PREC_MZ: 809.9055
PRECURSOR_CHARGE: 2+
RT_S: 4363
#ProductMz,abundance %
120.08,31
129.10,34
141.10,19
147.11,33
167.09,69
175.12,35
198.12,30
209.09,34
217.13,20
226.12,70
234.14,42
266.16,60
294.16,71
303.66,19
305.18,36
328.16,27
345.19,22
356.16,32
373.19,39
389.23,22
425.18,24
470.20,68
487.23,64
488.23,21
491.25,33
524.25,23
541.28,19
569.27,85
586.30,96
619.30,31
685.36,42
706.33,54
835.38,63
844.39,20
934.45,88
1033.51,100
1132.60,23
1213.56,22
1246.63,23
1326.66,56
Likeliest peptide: DSNLEIYVVQPGER [0.90]
Elemental formula: C70H111N19O25
Calculated mass: 1617.7999 Da
Error: -2.1 ppm
Share of listed intensity explained: 30%
Bond coverage: 4 of 13
Source protein: Polynucleotide 5'-hydroxyl-kinase nol-9 (nol-9, Q9U3B6)
Taxon: Caenorhabditis elegans
Precursor neutral mass: 1617.796 Da
Interpreted peaks: b9+ 1033.51, y5+ 586.30, b8+ 934.45, y5-NH3+ 569.27, b7+ 835.38, y6+ 685.36, y1+ 175.12

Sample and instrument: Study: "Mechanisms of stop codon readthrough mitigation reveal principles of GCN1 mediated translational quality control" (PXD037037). Species listed for the study: Caenorhabditis elegans and Homo sapiens. The digesting enzyme was trypsin. The instrument was Q Exactive HF, and the fragmentation method was HCD.